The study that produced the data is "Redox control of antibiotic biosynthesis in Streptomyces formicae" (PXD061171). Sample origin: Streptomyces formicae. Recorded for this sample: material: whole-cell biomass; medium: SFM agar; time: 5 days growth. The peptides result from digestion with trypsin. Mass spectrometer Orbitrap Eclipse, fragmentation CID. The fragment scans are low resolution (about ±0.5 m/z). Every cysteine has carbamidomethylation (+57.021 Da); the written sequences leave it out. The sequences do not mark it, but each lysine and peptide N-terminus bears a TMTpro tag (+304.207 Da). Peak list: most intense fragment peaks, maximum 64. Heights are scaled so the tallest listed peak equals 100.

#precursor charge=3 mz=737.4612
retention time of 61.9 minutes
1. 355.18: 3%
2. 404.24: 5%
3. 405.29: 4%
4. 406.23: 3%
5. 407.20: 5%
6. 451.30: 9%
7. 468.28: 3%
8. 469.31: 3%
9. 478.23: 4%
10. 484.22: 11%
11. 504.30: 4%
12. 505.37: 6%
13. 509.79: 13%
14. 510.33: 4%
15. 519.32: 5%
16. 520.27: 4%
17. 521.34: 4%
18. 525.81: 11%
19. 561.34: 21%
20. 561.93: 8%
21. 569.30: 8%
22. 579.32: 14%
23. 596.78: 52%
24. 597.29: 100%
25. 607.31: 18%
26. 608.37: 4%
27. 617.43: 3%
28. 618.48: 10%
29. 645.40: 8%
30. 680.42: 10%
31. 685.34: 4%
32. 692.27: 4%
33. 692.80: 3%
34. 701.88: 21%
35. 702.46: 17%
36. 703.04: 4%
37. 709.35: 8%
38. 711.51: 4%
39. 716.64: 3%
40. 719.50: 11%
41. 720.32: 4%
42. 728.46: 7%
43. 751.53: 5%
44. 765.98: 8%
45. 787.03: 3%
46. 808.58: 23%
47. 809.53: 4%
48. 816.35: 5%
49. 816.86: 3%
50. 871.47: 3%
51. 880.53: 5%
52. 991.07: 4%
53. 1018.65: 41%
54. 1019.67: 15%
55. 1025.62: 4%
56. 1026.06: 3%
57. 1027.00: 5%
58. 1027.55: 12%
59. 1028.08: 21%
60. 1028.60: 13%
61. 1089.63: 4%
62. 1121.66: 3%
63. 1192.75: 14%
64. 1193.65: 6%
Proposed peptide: KEALAAPIGATQK
Chance of being right: 99%
Mass error: +0.1 ppm; Explained intensity: 52%; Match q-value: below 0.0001; Protein match: phosphoserine phosphatase (KY5_1404c, A0A291Q491); Protein positions: 214-226; Organism: Streptomyces formicae; Measured neutral mass: 2209.362 Da
What each peak is:
y1: 451.30
y2: 579.32
y3: 680.42
y4: 751.53
y5: 808.58
y7: 1018.65
y7++: 509.79
y8: 1089.63
b4++: 525.81
b5: 1121.66
b6: 1192.75
b6++: 597.29
b7++: 645.40
b8++: 701.88
b10++: 765.98
b12++: 880.53
y2-H2O or b5++: 561.34
y5 isotope: 809.53
y7 isotope: 1019.67
b6 isotope: 1193.65